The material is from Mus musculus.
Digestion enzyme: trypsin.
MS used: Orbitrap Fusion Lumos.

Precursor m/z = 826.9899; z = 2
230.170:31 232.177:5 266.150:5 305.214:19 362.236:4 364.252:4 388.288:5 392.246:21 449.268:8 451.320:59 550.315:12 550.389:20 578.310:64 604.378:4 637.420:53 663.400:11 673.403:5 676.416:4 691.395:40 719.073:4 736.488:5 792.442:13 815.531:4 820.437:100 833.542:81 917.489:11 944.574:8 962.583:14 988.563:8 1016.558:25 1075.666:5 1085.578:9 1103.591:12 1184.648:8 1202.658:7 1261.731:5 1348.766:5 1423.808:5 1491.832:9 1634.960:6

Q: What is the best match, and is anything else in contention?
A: (+304.21)-SGEIEPVSVK(+304.21) (0.99)

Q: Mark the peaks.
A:
451.320: y1 +K(+304.21)
550.389: y2 +V
637.420: y3 +S
736.488: y4 +V
833.542: y5 +P
962.583: y6 +E
1075.666: y7 +I
1261.731: y9 +GE
392.246: b1 +(+304.21)-S
449.268: b2 +G
578.310: b3 +E
691.395: b4 +I
820.437: b5 +E
917.489: b6 +P
1016.558: b7 +V
1103.591: b8 +S
1202.658: b9 +V
815.531: y5-H2O
944.574: y6-H2O
1085.578: b8-H2O
1184.648: b9-H2O
364.252: a1
550.315: a3
663.400: a4
792.442: a5
988.563: a7
305.214: intact tag

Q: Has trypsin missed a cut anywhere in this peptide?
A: No missed sites.

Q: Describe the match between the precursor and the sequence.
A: Error +0.6 ppm vs. calculated m/z 826.9894.

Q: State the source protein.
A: 10 kDa heat shock protein, mitochondrial (Hspe1, Q64433), residues 57 to 66; the same sequence is also encoded elsewhere (other genes: 1).